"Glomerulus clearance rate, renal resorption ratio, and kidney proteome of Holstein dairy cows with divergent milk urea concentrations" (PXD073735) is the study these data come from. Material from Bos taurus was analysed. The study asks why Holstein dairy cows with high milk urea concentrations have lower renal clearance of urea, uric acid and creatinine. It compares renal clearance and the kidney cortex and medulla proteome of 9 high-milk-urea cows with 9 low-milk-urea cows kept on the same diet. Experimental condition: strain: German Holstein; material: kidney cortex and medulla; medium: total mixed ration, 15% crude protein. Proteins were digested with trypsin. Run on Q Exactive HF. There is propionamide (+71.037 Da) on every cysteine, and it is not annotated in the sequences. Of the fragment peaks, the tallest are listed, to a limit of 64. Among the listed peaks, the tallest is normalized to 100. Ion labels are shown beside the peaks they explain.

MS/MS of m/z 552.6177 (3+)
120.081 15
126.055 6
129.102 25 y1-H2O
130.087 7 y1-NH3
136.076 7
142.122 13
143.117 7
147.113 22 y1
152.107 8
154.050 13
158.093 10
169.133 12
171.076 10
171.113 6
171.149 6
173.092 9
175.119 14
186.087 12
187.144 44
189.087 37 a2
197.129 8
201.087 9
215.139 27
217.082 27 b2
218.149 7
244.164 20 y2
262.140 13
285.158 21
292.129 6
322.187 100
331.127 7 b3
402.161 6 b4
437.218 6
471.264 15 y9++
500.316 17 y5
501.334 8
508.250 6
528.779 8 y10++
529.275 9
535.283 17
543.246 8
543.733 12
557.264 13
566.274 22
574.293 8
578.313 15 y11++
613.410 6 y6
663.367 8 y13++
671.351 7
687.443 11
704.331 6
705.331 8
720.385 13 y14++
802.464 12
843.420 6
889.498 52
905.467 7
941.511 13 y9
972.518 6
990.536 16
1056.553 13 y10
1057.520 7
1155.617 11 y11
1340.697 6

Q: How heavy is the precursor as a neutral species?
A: 1654.831 Da, from (m/z − 1.00728) × 3.

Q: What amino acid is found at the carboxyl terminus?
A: Lysine, symbol K.

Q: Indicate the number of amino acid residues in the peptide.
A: The peptide is 16 residues long.

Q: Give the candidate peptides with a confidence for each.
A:
  SENAVVDGPCLAGKPK: secure, 99%

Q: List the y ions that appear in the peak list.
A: y1, y2, y5, y6, y9, y10, y11, y13 and y14.